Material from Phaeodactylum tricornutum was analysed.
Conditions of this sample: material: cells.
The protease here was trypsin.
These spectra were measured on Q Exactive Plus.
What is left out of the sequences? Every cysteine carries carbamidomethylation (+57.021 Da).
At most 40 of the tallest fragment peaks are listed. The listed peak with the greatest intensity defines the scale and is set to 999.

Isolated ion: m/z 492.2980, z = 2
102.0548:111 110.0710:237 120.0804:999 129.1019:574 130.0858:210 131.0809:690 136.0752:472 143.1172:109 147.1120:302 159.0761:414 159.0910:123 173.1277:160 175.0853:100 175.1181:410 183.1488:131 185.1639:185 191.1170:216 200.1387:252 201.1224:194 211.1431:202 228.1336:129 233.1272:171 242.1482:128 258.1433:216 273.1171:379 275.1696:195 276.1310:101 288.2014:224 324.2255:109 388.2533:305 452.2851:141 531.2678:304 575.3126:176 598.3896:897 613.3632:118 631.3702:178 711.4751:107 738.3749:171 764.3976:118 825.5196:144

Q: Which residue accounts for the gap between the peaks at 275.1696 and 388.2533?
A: They sit 113.0837 apart, and that matches leucine or isoleucine (L/I) (residue mass 113.0841).

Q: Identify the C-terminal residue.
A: K, lysine.

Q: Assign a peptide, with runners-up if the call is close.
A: SANLPILQK, very high, 99%

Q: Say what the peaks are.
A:
129.1019 y_1-H2O+
130.0858 y_1-NH3+
131.0809 a_2+
147.1120 y_1+
159.0761 b_2+
258.1433 y_2-NH3+
273.1171 b_3+
275.1696 y_2+
324.2255 internal LPI
388.2533 y_3+
452.2851 internal PILQ
598.3896 y_5+
711.4751 y_6+
825.5196 y_7+